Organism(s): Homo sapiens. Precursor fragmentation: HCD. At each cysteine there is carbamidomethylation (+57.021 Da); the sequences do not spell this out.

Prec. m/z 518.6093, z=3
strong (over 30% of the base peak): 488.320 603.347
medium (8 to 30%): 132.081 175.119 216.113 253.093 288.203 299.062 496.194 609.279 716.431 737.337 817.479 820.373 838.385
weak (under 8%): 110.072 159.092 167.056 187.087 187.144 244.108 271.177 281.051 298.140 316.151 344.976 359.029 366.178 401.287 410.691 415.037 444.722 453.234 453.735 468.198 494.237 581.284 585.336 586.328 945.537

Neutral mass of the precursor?
The calculation (m/z − 1.00728) × 3 returns 1552.806 Da.

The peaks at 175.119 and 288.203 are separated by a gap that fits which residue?
The separation is 113.084, consistent with leucine or isoleucine (L/I) at residue mass 113.084.

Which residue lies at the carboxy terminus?
Residue: arginine (R).

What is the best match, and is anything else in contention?
* GWDHIQTIDSLLR (very high)

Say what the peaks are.
- 110.072: imm. H
- 159.092: imm. W
- 175.119: y1
- 216.113: a2
- 244.108: b2
- 253.093: int(DH)
- 271.177: y2-NH3
- 288.203: y2
- 298.140: int(IDS-H2O)
- 316.151: int(IDS)
- 366.178: int(DHI)
- 401.287: y3
- 410.691: b7-H2O++
- 468.198: a4
- 488.320: y4
- 494.237: int(DHIQ)
- 496.194: b4
- 581.284: a5
- 585.336: y5-H2O
- 603.347: y5
- 609.279: b5
- 716.431: y6
- 737.337: b6
- 817.479: y7
- 820.373: b7-H2O
- 838.385: b7
- 945.537: y8

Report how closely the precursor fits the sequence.
The m/z calculates to 518.6072, so the error is +4.0 ppm.

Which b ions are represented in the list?
b2, b4, b5, b6 and b7.